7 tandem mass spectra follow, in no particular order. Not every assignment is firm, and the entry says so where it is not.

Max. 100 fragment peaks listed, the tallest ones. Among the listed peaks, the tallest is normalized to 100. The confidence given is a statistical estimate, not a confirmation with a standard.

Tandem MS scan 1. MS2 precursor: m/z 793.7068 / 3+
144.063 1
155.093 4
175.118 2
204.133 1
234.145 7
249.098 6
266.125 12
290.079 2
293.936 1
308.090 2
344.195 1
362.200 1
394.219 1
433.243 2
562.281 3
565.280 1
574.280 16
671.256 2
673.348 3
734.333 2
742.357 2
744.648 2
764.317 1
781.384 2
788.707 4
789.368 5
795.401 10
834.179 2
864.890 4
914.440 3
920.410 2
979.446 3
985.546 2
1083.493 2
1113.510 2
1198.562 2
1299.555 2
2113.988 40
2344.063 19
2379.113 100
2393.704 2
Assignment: unassigned

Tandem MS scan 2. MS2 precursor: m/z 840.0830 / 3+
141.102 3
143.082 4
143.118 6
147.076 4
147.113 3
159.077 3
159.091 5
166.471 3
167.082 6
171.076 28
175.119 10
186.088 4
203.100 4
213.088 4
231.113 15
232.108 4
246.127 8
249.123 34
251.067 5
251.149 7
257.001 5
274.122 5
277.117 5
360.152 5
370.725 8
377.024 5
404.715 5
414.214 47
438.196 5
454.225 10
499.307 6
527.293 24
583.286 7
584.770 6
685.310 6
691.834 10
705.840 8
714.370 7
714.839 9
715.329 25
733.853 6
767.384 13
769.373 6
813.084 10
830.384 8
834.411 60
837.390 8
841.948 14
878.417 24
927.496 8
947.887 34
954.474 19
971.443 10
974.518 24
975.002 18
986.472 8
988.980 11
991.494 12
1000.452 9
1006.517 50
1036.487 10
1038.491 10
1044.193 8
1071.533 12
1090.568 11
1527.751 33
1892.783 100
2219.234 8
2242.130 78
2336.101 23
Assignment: EFTESQLQEGK(me)HVIGLQM(ox)GSNR [30%] or EFTESQLQE(me)GKHVIGLQM(ox)GSNR [10%]
The fragments leave the site open.
Fragment ions, taking the likeliest candidate: {"175.119": "y1", "878.417": "y8", "991.494": "y9", "1090.568": "y10", "1006.517": "y18(2+)", "2242.130": "y20", "277.117": "b2", "714.839": "b12(2+)", "1527.751": "b13", "927.496": "y9-CH4SO", "954.474": "y17-NH3(2+)", "974.518": "y18-CH4SO(2+)", "360.152": "b3-H2O", "705.840": "b12-H2O(2+)", "249.123": "a2", "834.411": "precursor-NH3(3+)"}

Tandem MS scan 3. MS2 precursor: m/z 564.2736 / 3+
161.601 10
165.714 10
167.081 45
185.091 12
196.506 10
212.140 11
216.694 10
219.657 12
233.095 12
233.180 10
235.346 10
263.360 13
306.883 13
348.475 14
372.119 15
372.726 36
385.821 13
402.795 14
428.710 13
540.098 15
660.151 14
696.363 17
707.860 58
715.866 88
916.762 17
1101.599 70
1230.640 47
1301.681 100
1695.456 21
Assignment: EMEAELEDE(me)RK(me)QR [25%] or EMEAELEDER(me)K(me)QR [10%]
The fragments leave the site open.
Fragment ions, taking the likeliest candidate: {"372.726": "y5(2+)", "1101.599": "y8", "1230.640": "y9", "1301.681": "y10", "715.866": "y11(2+)", "372.119": "b3-H2O", "233.095": "a2"}

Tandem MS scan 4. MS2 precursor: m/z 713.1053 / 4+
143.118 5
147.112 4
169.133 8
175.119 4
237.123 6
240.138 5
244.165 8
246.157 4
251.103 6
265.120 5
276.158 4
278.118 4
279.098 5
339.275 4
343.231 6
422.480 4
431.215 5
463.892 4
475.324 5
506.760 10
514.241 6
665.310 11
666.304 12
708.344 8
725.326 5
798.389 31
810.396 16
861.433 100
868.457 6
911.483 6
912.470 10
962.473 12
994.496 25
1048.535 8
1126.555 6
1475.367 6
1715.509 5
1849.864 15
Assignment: not identified

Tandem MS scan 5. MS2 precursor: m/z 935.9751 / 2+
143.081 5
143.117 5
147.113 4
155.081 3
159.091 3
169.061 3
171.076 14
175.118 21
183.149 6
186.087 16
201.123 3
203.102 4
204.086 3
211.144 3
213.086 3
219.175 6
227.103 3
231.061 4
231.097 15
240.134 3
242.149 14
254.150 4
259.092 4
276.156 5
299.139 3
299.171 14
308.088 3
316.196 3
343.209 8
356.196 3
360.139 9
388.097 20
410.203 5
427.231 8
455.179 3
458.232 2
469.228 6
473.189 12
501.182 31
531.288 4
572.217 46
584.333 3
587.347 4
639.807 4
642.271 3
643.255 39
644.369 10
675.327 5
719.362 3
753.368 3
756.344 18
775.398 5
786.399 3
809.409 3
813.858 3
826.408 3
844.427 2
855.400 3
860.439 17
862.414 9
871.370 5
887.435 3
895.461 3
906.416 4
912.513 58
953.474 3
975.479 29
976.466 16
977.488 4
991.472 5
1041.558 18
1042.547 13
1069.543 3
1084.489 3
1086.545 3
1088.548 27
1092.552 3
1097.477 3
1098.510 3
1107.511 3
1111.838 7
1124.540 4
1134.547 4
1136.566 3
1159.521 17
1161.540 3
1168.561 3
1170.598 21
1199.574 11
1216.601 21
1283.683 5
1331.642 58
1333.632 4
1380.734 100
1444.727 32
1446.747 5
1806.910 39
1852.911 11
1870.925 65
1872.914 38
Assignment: ANLQIDQIN(deam)TDLNLER [99%]
PTMs: deamidation on N9
Precursor mass error: -4.0 ppm
Cleavages seen: 11 of 15
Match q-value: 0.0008
Order not shown by the fragments: A1-N2, T10-D11, N13-E15
Fragment ions: {"175.118": "y1", "531.288": "y4", "644.369": "y5", "860.439": "y7", "975.479": "y8", "1088.548": "y9", "1216.601": "y10", "1331.642": "y11", "1444.727": "y12", "186.087": "b2", "299.171": "b3", "427.231": "b4", "1199.574": "y10-NH3", "169.061": "b2-NH3", "410.203": "b4-NH3"}

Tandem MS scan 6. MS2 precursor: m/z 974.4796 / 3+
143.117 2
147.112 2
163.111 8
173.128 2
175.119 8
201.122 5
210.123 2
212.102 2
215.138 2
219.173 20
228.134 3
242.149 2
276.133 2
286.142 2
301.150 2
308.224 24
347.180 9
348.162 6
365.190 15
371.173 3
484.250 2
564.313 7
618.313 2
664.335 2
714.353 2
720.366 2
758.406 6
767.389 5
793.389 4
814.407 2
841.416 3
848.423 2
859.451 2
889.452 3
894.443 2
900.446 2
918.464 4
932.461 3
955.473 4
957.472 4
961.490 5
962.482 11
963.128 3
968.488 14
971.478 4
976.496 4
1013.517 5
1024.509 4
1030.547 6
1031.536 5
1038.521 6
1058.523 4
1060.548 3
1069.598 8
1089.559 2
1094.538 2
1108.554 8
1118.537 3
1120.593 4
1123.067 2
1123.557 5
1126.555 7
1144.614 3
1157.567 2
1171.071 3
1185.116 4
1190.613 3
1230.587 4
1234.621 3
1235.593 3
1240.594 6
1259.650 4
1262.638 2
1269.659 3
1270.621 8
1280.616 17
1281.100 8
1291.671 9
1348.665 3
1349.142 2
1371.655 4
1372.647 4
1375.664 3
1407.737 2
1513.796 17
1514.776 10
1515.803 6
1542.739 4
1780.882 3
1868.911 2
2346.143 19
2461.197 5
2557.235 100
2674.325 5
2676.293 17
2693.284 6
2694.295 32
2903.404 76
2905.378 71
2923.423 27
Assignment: QVHPDTGISSK(me2)AMGIMNSFVNDIFER [35%]
Fragment ions: {"175.119": "y1", "564.313": "y4", "793.389": "y6", "1126.555": "y9", "1240.594": "y10", "1230.587": "y22(2+)", "2557.235": "y23", "2694.295": "y24", "228.134": "b2", "365.190": "b3", "848.423": "b8", "841.416": "b16(2+)", "1270.621": "y23-NH3(2+)", "2676.293": "y24-H2O", "210.123": "b2-H2O", "347.180": "b3-H2O", "348.162": "b3-NH3", "767.389": "b15-NH3(2+)"}

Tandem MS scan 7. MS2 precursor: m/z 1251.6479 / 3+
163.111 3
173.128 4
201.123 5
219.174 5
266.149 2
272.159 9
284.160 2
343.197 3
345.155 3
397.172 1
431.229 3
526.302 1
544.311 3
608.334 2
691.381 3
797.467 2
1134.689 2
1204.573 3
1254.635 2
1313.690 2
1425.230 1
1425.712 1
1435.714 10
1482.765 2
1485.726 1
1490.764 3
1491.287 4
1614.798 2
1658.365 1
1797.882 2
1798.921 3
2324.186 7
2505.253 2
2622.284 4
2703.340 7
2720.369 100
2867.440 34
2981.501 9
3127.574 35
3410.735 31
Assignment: TVAAPSVFIFPPSDE(me)QLK(me)SGTASVVC(cam)LLNNFYPR [25%] or TVAAPSVFIFPPSD(me)EQLK(me)SGTASVVC(cam)LLNNFYPR [10%]
The fragments leave the site open.
Fragment ions, taking the likeliest candidate: {"1797.882": "y16", "2324.186": "y20", "2720.369": "y24", "2867.440": "y25", "1490.764": "y26(2+)", "3127.574": "y27", "3410.735": "y30", "201.123": "b2", "272.159": "b3", "343.197": "b4", "1254.635": "y22-H2O(2+)", "2703.340": "y24-NH3", "1425.230": "y25-H2O(2+)", "1425.712": "y25-NH3(2+)", "608.334": "b7-H2O", "173.128": "a2", "266.149": "internal PSV-H2O", "284.160": "internal PSV", "397.172": "internal PPSD", "431.229": "internal PSVF", "544.311": "internal PSVFI", "691.381": "internal PSVFIF"}

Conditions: The biological source of the sample is Homo sapiens. FFPE kidney sections on PEN slides, deparaffinized; glomeruli laser-microdissected; proteins extracted by heating at 98°C in Tris/zwittergent, reduced with TCEP, alkylated with iodoacetamide, digested with trypsin/LysC; label-free LC-MS/MS on Q Exactive. The peptides result from digestion with trypsin. The measurements were made on Q Exactive.